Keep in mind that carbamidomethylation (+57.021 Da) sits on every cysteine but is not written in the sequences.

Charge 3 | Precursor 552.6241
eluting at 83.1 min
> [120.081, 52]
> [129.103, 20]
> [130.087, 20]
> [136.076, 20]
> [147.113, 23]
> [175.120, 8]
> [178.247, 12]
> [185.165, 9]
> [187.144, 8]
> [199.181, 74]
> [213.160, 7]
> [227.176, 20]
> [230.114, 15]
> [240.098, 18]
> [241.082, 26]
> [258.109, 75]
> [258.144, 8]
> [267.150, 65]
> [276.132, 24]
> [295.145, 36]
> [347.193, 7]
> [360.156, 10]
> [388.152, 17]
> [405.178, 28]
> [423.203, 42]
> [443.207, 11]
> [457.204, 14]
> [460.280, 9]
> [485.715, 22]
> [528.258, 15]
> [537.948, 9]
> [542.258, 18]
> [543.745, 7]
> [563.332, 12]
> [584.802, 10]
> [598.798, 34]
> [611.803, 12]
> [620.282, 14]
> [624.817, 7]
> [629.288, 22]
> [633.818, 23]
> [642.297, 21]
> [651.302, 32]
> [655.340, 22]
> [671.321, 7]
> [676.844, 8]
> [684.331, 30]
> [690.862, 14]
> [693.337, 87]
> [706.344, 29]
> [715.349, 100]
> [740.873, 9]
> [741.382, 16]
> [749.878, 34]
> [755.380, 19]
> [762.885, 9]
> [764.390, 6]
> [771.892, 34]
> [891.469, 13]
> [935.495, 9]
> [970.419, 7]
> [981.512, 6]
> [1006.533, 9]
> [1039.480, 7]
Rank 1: IIYGTTPEGILLAEK, carrying a calcium ion in place of two protons (+37.947 Da) at an undetermined site
ID confidence: 90%
Protein: Xylose isomerase (Moth_2026, Q2RGW7)
Identified fragments: 129.103 y1-H2O, 130.087 y1-NH3, 136.076 immonium Y, 147.113 y1, 199.181 a2, 227.176 b2, 258.144 y2-H2O, 347.193 y3, 460.280 y4, 624.817 y12-H2O++, 633.818 y12++, 706.344 y13-H2O++, 715.349 y13++, 762.885 y14-H2O++, 771.892 y14++, 970.419 b9

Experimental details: The biological material was derived from Moorella thermoacetica ATCC 39073. Experimental condition: strain: ATCC 39073. Protein cleavage by trypsin. Acquired on Orbitrap Fusion Lumos with HCD.